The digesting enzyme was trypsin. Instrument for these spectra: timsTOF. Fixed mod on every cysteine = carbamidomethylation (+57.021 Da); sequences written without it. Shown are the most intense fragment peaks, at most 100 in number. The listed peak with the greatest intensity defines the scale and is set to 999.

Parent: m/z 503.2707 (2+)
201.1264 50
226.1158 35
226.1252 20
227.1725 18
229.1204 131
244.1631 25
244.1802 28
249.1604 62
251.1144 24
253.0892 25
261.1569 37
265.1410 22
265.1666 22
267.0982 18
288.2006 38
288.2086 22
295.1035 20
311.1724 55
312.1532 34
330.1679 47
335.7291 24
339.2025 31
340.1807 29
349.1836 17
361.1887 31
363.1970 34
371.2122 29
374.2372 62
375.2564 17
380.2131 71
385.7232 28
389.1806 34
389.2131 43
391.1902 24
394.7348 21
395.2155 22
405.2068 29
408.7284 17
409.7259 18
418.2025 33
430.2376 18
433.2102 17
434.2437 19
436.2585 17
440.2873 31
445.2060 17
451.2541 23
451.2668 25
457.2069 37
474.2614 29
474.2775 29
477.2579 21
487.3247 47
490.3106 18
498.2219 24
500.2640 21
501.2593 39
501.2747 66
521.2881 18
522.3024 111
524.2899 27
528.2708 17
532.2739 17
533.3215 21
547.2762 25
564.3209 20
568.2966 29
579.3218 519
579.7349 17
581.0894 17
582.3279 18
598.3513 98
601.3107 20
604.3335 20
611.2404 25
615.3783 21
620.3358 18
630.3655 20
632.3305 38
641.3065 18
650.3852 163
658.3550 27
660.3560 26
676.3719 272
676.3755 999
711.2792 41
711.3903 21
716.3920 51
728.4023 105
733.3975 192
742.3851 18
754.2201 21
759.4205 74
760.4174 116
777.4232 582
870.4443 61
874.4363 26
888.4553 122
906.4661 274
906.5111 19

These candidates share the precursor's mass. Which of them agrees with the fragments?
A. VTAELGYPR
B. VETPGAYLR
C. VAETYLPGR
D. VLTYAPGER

Answer B: VETPGAYLR. Matched b and y ion counts: 2 for A, 10 for B, 1 for C and 3 for D.

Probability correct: 99%
Ions assigned:
y2 288.2006
y3 451.2668
y4 522.3024
y5 579.3218
y6 676.3755
y7 777.4232
y7^2+ 389.2131
y8 906.4661
b2 229.1204
b3 330.1679
y3-17 434.2437
y7-18 759.4205
y7-18^2+ 380.2131
y8-18 888.4553
b3-18 312.1532
a2 201.1264
int(PGA) 226.1158
int(PGAY) 389.1806